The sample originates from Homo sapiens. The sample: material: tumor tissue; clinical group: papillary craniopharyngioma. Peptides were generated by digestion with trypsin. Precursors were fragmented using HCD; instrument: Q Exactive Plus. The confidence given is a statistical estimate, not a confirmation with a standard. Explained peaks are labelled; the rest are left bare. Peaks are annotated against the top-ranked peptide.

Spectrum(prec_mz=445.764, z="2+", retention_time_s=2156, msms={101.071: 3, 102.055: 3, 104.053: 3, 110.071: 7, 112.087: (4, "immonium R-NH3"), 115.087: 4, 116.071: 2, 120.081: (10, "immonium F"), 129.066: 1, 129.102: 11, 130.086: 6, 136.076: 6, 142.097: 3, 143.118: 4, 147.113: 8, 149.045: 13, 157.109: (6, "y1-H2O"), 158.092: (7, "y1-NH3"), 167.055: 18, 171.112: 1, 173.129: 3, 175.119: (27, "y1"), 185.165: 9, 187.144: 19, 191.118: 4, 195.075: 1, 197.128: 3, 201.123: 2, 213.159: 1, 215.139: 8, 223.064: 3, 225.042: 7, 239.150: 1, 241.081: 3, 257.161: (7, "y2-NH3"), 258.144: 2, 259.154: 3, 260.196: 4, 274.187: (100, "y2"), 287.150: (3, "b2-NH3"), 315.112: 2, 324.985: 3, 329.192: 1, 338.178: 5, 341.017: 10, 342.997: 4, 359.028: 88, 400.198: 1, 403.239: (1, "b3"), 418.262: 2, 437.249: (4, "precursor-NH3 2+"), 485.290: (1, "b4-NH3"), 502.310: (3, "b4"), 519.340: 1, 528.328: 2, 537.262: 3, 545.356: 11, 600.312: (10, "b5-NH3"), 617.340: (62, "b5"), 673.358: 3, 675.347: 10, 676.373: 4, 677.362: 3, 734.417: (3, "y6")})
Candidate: RFVVDVR [high, 99%]
Modifications: none; Molecular formula: C40H67N13O10; Theoretical neutral mass: 889.5134 Da; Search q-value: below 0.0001; Source protein: V-type proton ATPase 116 kDa subunit a 3 (TCIRG1, Q13488); Measured neutral mass: 889.513 Da